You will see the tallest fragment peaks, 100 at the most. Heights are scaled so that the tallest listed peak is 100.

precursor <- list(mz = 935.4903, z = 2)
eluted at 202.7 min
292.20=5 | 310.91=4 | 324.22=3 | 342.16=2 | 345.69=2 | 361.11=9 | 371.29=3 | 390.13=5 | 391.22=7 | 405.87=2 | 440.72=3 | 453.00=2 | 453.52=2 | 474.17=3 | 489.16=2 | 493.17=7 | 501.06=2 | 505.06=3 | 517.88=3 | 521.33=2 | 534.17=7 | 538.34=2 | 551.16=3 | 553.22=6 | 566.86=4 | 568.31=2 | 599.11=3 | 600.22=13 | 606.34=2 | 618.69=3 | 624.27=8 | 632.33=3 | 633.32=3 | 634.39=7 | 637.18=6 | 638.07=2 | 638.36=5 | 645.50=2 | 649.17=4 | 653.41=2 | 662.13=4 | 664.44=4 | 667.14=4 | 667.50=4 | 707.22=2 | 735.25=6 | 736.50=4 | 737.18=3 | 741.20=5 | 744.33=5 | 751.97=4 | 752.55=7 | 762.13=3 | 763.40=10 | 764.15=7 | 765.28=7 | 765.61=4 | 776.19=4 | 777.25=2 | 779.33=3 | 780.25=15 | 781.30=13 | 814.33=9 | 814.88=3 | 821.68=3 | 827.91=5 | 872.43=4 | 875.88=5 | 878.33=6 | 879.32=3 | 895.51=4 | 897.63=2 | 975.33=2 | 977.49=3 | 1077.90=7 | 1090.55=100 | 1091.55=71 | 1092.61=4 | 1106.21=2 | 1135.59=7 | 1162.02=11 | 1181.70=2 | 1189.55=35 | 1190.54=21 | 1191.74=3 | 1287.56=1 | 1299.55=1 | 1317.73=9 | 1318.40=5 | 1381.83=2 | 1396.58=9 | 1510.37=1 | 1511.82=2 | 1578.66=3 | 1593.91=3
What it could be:
  LEFYQVPDLQYIVSR | almost certain
Modified residues: none; Elemental formula: C88H132N20O25; Precursor mass error: -0.6 ppm; Bond coverage: 10 of 14; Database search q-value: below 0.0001; Protein match: Holliday junction branch migration complex subunit RuvB (ruvB, P0A813); Position in protein: 181-195; Organism: Escherichia coli; Stretches of unproven order: L1-E2, P7-D8, V13-R15
Peak assignments: 361.11 (y3) | 390.13 (b3) | 474.17 (y4) | 553.22 (b4) | 637.18 (y5) | 638.07 (y5+i) | 763.40 (b6-NH3) | 765.28 (y6) | 780.25 (b6) | 814.33 (y13^2) | 878.33 (y7) | 879.32 (y7+i) | 975.33 (b8-NH3) | 1090.55 (y9) | 1091.55 (y9+i) | 1189.55 (y10) | 1190.54 (y10+i) | 1317.73 (y11) | 1396.58 (b11)

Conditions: In terms of species, the sample is from Escherichia coli. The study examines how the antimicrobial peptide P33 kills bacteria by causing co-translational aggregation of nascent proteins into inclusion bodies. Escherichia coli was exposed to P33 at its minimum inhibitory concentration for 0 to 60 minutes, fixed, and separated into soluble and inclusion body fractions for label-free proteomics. Experimental condition: material: cells. For digestion, trypsin was used. The instrument in this experiment was LTQ Orbitrap Elite. Fragments were measured at unit resolution, so match them within 0.5 m/z.